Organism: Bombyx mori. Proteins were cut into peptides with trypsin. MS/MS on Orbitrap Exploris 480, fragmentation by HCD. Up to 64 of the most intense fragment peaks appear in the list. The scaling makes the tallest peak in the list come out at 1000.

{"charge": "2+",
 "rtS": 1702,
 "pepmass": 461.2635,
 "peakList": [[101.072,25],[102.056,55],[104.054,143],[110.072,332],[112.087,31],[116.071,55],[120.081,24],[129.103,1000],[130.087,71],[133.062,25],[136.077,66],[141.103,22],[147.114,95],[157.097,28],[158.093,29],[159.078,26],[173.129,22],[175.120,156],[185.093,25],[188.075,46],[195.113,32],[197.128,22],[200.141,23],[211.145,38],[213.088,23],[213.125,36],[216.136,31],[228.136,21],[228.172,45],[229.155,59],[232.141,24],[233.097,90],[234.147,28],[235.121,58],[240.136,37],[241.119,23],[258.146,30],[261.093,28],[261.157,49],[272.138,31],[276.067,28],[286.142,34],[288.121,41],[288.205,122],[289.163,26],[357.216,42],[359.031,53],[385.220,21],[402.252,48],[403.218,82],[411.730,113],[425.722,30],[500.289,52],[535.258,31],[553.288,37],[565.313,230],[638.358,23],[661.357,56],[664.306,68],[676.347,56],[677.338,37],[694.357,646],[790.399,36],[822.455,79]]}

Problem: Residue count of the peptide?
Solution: The peptide has 7 residues.

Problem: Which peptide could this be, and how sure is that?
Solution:
* VKEYLNR - 99%

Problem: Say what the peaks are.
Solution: y1 175.120 | y2 289.163 | y3 402.252 | y4 565.313 | y5 694.357 | y6 822.455 | y6^2 411.730 | b2 228.172 | b3 357.216 | y1-NH3 158.093 | y2-NH3 272.138 | y3-NH3 385.220 | y5-H2O 676.347 | y6-NH3^2 403.218 | b2-NH3 211.145 | Imm-E 102.056 | Imm-R-NH3 112.087 | Imm-Y 136.077

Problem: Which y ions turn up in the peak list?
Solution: y1, y2, y3, y4, y5 and y6.